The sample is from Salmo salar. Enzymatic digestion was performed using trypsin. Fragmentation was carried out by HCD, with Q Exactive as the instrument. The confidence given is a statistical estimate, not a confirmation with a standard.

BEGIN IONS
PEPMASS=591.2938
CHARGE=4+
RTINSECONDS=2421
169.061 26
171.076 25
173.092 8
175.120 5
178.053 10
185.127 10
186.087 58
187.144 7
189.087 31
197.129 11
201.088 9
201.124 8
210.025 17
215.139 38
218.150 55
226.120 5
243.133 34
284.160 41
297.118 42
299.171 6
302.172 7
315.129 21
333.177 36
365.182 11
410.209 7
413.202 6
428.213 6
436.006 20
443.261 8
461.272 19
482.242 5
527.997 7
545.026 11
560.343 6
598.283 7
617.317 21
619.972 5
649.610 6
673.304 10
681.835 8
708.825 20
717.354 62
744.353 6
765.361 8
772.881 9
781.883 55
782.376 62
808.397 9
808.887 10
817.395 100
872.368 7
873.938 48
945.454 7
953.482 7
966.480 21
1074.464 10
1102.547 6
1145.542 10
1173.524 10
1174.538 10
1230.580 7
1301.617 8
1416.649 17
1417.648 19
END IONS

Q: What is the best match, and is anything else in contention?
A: STLEGQIAEAEERGEMAVKDAK
Posterior probability: 99%

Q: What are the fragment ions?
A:
b2-H2O	171.076
int(AE-CO)	173.092
int(IA)	185.127
int(GQ)	186.087
int(TL-CO)	187.144
b2	189.087
int(TL-H2O)	197.129
int(AE)	201.088
y2-NH3	201.124
int(TL)	215.139
y2	218.150
int(LE)	243.133
b3-H2O	284.160
int(EGQ-H2O)	297.118
int(GQI)	299.171
b3	302.172
int(EGQ)	315.129
y3	333.177
b4-H2O	413.202
int(LEGQ)	428.213
y4-H2O	443.261
y4	461.272
y5	560.343
b6-H2O	598.283
y11^2	617.317
y12^2	681.835
y13^2	717.354
y14-H2O^2	772.881
y14^2	781.883
y15-H2O^2	808.397
y15-NH3^2	808.887
y15^2	817.395
y16^2	873.938
y18^2	966.480

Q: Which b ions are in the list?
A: b2 and b3.

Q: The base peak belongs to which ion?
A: m/z 817.395 is due to y15^2, that is, the last 15 residues (AEAEERGEMAVKDAK), charge 2+.

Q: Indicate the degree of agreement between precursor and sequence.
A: The m/z calculates to 591.2943, so the error is -0.9 ppm.